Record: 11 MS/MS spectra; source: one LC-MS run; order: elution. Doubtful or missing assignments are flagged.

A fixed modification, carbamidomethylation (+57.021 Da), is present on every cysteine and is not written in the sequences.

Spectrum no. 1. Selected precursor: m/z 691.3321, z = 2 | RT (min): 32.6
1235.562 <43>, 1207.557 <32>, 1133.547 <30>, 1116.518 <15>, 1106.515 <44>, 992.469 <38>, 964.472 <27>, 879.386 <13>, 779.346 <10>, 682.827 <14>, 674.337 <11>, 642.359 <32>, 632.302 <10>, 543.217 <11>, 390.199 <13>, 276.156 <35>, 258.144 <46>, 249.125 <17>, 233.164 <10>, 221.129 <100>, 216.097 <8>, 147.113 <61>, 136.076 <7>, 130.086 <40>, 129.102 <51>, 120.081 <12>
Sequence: TFEERDTLNEK
How sure: high, 99%
Molecular formula: C58H92N16O23
Error: -1.8 ppm
Taxon: Solanum lycopersicum
Residues the ladder does not order: T1-F2, E3-T7
Fragment ions: imm(F) at 120.081; y_1-H2O at 129.102; y_1-NH3 at 130.086; y_1 at 147.113; a_2 at 221.129; b_2 at 249.125; y_2-H2O at 258.144; y_2 at 276.156; y_3 at 390.199; y_10-NH3++ at 632.302; prec-NH3++ at 682.827; b_7 at 879.386; a_8 at 964.472; b_8 at 992.469; b_9 at 1106.515; y_9-NH3 at 1116.518; y_9 at 1133.547; a_10 at 1207.557; b_10 at 1235.562

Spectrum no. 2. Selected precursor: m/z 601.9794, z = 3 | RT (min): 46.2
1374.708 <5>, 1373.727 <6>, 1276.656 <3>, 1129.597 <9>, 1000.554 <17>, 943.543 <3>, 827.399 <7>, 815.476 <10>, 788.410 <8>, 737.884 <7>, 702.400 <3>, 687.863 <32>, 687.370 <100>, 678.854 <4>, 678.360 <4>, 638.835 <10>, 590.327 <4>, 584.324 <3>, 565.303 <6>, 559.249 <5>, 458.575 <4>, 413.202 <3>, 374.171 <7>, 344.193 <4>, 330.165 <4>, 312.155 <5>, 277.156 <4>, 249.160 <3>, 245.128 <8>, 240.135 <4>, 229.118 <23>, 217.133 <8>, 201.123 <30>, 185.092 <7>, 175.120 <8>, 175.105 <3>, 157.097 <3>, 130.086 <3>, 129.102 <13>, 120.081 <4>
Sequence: VETTPFEGQKPGTSGLR
How sure: high, 99%
Molecular formula: C78H126N22O27
Error: +0.1 ppm
Taxon: Solanum lycopersicum
Residues the ladder does not order: V1-E2, G12-L16
Fragment ions: imm(F) at 120.081; y_1 at 175.120; a_2 at 201.123; PF-CO internal at 217.133; b_2 at 229.118; PF internal at 245.128; b_3-H2O at 312.155; b_3 at 330.165; y_7++ at 344.193; PFE internal at 374.171; b_4-H2O at 413.202; PFEGQ internal at 559.249; y_11++ at 565.303; y_6 at 590.327; y_12++ at 638.835; y_13-H2O++ at 678.360; y_13-NH3++ at 678.854; y_7 at 687.370; y_14++ at 737.884; y_15++ at 788.410; y_8 at 815.476; y_9 at 943.543; y_10 at 1000.554; y_11 at 1129.597; y_12 at 1276.656; y_13 at 1373.727

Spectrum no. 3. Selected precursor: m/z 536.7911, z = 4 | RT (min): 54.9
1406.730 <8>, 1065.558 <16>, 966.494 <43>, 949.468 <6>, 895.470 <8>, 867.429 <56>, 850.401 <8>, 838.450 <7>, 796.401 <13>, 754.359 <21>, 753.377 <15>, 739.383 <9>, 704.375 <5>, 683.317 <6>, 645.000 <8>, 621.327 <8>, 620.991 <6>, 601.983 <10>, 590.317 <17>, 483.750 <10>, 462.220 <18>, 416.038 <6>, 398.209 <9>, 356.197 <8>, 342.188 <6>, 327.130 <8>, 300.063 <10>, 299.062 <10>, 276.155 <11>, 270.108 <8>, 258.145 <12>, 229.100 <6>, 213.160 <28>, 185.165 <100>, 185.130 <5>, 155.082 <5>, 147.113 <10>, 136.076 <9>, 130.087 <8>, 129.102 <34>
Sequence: VIAGPGDKPMIVVNYKGEEK
How sure: high, 99%
Molecular formula: C96H158N24O29S
Error: +0.3 ppm
Taxon: Solanum lycopersicum
Residues the ladder does not order: V1-I2, P5-K8, P9-M10, G17-E18
Fragment ions: y_1-H2O at 129.102; y_1-NH3 at 130.087; imm(Y) at 136.076; y_1 at 147.113; GP internal at 155.082; IA internal at 185.130; a_2 at 185.165; b_2 at 213.160; PM internal at 229.100; y_2-H2O at 258.145; PGD internal at 270.108; y_2 at 276.155; GPGD internal at 327.130; PMI internal at 342.188; y_4 at 462.220; b_10++ at 483.750; y_5 at 590.317; y_16+++ at 601.983; y_17+++ at 620.991; y_17+++ isotope at 621.327; y_6 at 753.377; y_7-NH3 at 850.401; y_7 at 867.429; b_10-NH3 at 949.468; b_10 at 966.494; y_9 at 1065.558; y_12 at 1406.730

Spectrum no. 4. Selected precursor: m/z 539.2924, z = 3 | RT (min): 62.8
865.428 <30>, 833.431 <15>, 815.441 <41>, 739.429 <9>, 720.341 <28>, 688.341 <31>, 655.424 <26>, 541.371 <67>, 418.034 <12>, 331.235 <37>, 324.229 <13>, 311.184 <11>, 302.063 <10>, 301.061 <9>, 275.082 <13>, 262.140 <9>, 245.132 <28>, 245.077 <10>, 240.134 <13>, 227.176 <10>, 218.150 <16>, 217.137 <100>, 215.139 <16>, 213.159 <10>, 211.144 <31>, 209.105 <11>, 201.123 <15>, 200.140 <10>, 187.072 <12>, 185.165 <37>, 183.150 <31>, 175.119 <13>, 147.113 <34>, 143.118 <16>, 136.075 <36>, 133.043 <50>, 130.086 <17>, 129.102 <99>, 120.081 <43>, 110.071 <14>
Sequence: MKELEGICNPIIAK
How sure: high, 99%
Molecular formula: C70H122N18O21S2
Error: +5.0 ppm
Residues the ladder does not order: M1-G6, P10-I11
Fragment ions: y_1-H2O at 129.102; y_1-NH3 at 130.086; imm(C(cam)) at 133.043; y_1 at 147.113; y_2-H2O at 200.140; y_2-NH3 at 201.123; y_2 at 218.150; PII internal at 324.229; y_3 at 331.235; y_5 at 541.371; y_6 at 655.424; b_6 at 688.341; y_7 at 815.441

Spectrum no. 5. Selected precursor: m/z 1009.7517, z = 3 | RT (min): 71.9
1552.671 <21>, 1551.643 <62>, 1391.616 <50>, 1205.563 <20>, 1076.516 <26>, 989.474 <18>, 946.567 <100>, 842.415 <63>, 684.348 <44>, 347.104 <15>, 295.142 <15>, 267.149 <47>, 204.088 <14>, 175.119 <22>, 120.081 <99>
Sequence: FFGNLM[Oxidation]DAGM[Oxidation]CSICGEESFGTGSDHIR
How sure: fairly high, 90%
Molecular formula: C125H187N35O45S4
Error: +1.0 ppm
Taxon: Solanum lycopersicum
Residues the ladder does not order: G3-I13, G15-E16, G20-T21, G22-I26
Fragment ions: imm(F) at 120.081; y_1 at 175.119; a_2 at 267.149; b_2 at 295.142; CGE internal at 347.104; y_6 at 684.348; y_8 at 842.415; y_9 at 989.474; y_10 at 1076.516; y_11 at 1205.563; y_13 at 1391.616; y_14 at 1551.643

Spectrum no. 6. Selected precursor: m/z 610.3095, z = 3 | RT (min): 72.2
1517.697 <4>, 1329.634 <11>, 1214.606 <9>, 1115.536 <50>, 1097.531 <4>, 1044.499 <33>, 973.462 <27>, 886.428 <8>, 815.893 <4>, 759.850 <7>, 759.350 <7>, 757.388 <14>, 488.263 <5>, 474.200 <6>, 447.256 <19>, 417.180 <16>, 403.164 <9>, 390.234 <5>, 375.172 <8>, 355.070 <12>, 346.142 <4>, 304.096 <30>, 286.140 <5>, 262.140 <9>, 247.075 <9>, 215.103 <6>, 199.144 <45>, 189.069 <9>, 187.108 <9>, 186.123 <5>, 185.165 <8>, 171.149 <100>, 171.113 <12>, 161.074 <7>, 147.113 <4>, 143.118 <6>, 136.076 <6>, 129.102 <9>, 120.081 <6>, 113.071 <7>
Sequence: VVIGMDVAASEFYGKDK
How sure: high, 99%
Molecular formula: C82H129N19O26S
Error: -0.6 ppm
Residues the ladder does not order: G4-M5, F12-Y13
Fragment ions: imm(F) at 120.081; y_1-H2O at 129.102; imm(Y) at 136.076; IG-CO internal at 143.118; y_1 at 147.113; GM-CO internal at 161.074; IG internal at 171.113; a_2 at 171.149; GK internal at 186.123; y_3-NH3++ at 187.108; GM internal at 189.069; b_2 at 199.144; DV internal at 215.103; MD internal at 247.075; y_2 at 262.140; DVA internal at 286.140; GMD internal at 304.096; MDV internal at 346.142; y_3 at 390.234; GMDV internal at 403.164; IGMD internal at 417.180; y_4 at 447.256; y_6 at 757.388; y_14++ at 759.350; y_14++ isotope at 759.850; y_15++ at 815.893; y_7 at 886.428; y_8 at 973.462; y_9 at 1044.499; y_10-H2O at 1097.531; y_10 at 1115.536; y_11 at 1214.606; y_12 at 1329.634; y_14 at 1517.697

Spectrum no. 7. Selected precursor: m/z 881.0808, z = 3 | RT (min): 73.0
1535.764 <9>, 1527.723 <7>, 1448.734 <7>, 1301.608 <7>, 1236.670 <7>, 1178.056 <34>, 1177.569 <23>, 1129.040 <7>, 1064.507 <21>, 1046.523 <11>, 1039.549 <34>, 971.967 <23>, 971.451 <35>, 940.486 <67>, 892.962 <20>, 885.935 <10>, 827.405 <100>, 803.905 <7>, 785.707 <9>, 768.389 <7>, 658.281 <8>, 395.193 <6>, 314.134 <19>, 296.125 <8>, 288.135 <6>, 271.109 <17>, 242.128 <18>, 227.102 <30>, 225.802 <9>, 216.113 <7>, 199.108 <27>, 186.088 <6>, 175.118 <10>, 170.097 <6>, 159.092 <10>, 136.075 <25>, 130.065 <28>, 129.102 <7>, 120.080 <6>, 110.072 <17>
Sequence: WTPESVGDYASGTNHVLPTYGYAR
How sure: fairly high, 90%
Molecular formula: C119H169N31O38
Error: -1.5 ppm
Taxon: Solanum lycopersicum
Residues the ladder does not order: W1-T2, S5-V6, G7-Y9, G12-H15, P18-A23
Fragment ions: imm(H) at 110.072; imm(Y) at 136.075; imm(W) at 159.092; y_1 at 175.118; TP internal at 199.108; PE internal at 227.102; b_2 at 288.135; PES-H2O internal at 296.125; PES internal at 314.134; y_14++ at 768.389; y_15++ at 803.905; y_7 at 827.405; y_8 at 940.486; y_18++ at 971.451; y_9 at 1039.549; y_20++ at 1064.507; y_21++ at 1129.040; y_22++ at 1177.569; y_13 at 1448.734; y_14 at 1535.764

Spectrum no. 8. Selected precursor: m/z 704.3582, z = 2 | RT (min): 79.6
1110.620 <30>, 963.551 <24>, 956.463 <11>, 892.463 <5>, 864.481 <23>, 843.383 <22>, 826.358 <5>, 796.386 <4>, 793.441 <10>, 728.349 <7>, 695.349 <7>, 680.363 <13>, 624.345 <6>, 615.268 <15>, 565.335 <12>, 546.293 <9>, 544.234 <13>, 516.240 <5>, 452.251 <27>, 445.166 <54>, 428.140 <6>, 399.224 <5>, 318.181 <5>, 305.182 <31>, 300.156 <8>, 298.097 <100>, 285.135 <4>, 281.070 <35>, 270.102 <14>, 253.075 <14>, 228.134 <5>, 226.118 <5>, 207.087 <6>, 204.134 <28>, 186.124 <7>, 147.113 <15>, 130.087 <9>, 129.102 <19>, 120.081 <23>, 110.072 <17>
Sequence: CHFVAIDIFTGK
How sure: high, 99%
Molecular formula: C65H98N16O17S
Error: +0.1 ppm
Residues the ladder does not order: none
Fragment ions: imm(H) at 110.072; imm(F) at 120.081; y_1-H2O at 129.102; y_1-NH3 at 130.087; y_1 at 147.113; y_2-H2O at 186.124; y_2 at 204.134; a_2 at 270.102; HF internal at 285.135; b_2 at 298.097; AID internal at 300.156; y_3 at 305.182; FVA internal at 318.181; VAID internal at 399.224; b_3 at 445.166; y_4 at 452.251; a_4 at 516.240; b_4 at 544.234; y_5 at 565.335; b_5 at 615.268; y_11++ at 624.345; y_6 at 680.363; prec-H2O++ at 695.349; b_6 at 728.349; y_7 at 793.441; b_7 at 843.383; y_8 at 864.481; b_8 at 956.463; y_9 at 963.551; y_10 at 1110.620

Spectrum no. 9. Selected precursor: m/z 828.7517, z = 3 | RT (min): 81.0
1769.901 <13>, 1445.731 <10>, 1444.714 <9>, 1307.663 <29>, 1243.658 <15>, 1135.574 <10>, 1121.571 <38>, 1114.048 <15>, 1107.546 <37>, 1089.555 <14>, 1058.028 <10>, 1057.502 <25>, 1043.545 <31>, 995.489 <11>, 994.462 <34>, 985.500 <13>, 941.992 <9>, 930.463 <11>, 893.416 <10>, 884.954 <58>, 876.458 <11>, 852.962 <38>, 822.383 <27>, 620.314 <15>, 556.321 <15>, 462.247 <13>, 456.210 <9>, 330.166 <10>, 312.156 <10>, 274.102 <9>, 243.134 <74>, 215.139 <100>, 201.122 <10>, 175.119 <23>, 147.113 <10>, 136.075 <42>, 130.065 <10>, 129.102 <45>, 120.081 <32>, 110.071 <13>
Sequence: IESADSIPNLHSILTASDGAM[Oxidation]VAR
How sure: low, 60%
Lower-ranked matches: IESADSIPNLHSIITASDGAM[Oxidation]VAR (very low, 30%)
Leucine and isoleucine cannot be told apart here.
Fragment ions for the leading candidate: imm(H) at 110.071; y_1 at 175.119; SI internal at 201.122; a_2 at 215.139; b_2 at 243.134; SAD internal at 274.102; b_3-H2O at 312.156; b_3 at 330.166; PNLH internal at 462.247; y_6-CH4SO at 556.321; y_6 at 620.314; y_8 at 822.383; y_17++ at 884.954; y_9 at 893.416; y_10-CH4SO at 930.463; y_10 at 994.462; y_11-CH4SO at 1043.545; y_11 at 1107.546; y_13-CH4SO at 1243.658; y_13 at 1307.663; y_14 at 1444.714

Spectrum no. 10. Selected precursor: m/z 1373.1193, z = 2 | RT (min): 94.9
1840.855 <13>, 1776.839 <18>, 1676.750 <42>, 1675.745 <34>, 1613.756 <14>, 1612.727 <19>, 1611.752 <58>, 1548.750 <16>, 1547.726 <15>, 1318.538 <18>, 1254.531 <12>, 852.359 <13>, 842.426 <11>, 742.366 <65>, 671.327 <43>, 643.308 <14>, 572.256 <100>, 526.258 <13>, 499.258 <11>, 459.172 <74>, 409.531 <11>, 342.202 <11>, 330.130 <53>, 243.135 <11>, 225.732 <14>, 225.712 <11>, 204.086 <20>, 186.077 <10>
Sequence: DDVELVAVNDPFISTDYM[Oxidation]TYM[Oxidation]FK
How sure: fairly high, 90%
Molecular formula: C123H181N25O42S2
Error: +0.1 ppm
Taxon: Solanum lycopersicum
Residues the ladder does not order: D1-V3, V8-D10, P11-I13, S14-Y17, M18-K23
Fragment ions: EL internal at 243.135; b_3 at 330.130; VEL internal at 342.202; b_4 at 459.172; b_5 at 572.256; b_6 at 671.327; b_7 at 742.366; y_6 at 852.359; y_10-CH4SO at 1254.531; y_10 at 1318.538; y_13-CH4SO at 1611.752; y_13 at 1675.745; y_13 isotope at 1676.750

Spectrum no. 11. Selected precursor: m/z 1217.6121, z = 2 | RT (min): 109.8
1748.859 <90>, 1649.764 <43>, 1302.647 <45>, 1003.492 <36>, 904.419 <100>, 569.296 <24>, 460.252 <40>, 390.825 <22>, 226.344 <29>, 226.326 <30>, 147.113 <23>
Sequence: LGSEVTVVEFAADIVPTMDGEVR
How sure: fairly high, 90%
Molecular formula: C106H172N26O37S
Error: -0.0 ppm
Taxon: Solanum lycopersicum
Residues the ladder does not order: L1-V7, V8-A11, A12-I14, P16-D19, G20-R23
Fragment ions: y_4 at 460.252; b_6-H2O at 569.296; y_8 at 904.419; y_9 at 1003.492; y_12 at 1302.647; y_16 at 1748.859

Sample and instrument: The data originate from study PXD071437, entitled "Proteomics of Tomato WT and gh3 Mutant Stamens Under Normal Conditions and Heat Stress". Sample source (organism): Solanum lycopersicum. The sample: strain: Micro-Tom; material: stamens from 10 mm floral buds. The protein sample was treated with trypsin for digestion. Acquisition was done on Q Exactive.